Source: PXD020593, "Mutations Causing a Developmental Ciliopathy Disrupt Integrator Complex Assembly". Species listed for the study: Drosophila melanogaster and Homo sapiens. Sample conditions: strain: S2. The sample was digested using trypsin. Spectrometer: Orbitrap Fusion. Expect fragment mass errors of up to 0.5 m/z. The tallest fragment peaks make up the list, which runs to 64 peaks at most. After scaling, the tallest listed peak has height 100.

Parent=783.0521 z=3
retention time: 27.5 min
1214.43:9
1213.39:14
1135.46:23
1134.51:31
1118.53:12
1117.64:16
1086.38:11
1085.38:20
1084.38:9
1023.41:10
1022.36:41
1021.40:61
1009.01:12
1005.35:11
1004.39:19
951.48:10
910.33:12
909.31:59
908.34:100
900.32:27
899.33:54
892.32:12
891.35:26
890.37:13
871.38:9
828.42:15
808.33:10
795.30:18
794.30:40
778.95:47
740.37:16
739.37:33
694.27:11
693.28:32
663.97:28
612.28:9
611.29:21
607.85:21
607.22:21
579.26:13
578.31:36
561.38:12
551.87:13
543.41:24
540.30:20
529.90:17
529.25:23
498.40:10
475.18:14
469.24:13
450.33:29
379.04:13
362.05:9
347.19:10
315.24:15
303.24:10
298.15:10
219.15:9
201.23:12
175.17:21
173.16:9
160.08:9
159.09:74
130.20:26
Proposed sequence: AFLHAAQC(cam)WQLLNTDQFQR (99%)
Precursor mass error: +0.7 ppm
Backbone bonds with an ion: 15 of 18
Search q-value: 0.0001
Protein match: Integrator complex subunit 10 (IntS10, Q9VZM7)
Taxon: Drosophila melanogaster
Observed mass: 2346.134 Da
Marked peaks: 175.17 = y1; 303.24 = y2; 578.31 = y4; 693.28 = y5; 347.19 = y5²⁺; 794.30 = y6; 908.34 = y7; 1021.40 = y8; 1134.51 = y9; 219.15 = b2; 469.24 = b4; 540.30 = b5; 611.29 = b6; 739.37 = b7; 899.33 = b8; 1085.38 = b9; 543.41 = b9²⁺; 1213.39 = b10; 607.22 = b10²⁺; 663.97 = b11²⁺; 890.37 = y7-H2O; 891.35 = y7-NH3; 871.38 = a8; 450.33 = b8²⁺ or y3; 159.09 = W immonium; 579.26 = y4+i; 612.28 = b6+i; 694.27 = y5+i; 740.37 = b7+i; 795.30 = y6+i; 892.32 = y7-NH3+i; 900.32 = b8+i; 909.31 = y7+i; 1022.36 = y8+i; 1086.38 = b9+i; 1135.46 = y9+i; 1214.43 = b10+i